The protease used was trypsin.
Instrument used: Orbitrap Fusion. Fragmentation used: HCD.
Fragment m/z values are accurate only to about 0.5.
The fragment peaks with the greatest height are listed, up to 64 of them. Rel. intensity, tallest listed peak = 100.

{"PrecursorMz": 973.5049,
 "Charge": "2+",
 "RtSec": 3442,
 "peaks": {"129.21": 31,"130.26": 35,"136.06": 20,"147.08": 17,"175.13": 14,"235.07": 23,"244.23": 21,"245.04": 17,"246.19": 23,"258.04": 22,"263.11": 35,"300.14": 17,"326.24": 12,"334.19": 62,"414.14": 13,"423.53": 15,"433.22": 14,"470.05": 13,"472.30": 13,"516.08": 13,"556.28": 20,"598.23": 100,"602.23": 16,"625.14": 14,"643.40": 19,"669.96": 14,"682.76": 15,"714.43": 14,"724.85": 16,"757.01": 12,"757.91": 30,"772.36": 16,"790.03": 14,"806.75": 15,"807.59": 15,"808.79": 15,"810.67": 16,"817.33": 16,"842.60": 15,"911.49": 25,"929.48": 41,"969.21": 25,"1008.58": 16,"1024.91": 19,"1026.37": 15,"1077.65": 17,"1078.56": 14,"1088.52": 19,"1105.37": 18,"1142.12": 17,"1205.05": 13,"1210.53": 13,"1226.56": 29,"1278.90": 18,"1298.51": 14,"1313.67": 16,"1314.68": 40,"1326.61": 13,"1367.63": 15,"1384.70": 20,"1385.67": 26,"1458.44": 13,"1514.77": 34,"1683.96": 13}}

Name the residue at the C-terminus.
K, lysine.

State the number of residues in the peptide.
The peptide is 18 residues long.

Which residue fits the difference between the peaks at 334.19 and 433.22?
The residue matching the gap of 99.03 is valine (V), residue mass 99.07.

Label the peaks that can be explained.
334.19 b3, 263.11 b2, 129.21 y1-H2O, 1226.56 y11, 235.07 a2, 246.19 y2, 1384.70 y13, 136.06 imm. Y, 147.08 y1, 1313.67 y12, 1008.58 y9, 1367.63 y13-NH3, 842.60 y16 2+, 433.22 b4, 472.30 y4, 1683.96 y16

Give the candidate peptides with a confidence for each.
VYAVEASSMAQHAELLVK
Est. probability: 99%
Lower-ranked matches: nothing close

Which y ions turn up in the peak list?
y1, y2, y4, y9, y11, y12, y13 and y16.

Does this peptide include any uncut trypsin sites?
None.

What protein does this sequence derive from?
Histone-arginine methyltransferase CARM1 (carm1, Q5XK84), residues 181 to 198; number of other genes with the same peptide: 4.

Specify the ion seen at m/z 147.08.
The m/z 147.08 peak is y1, meaning the last residue (K), charge 1+.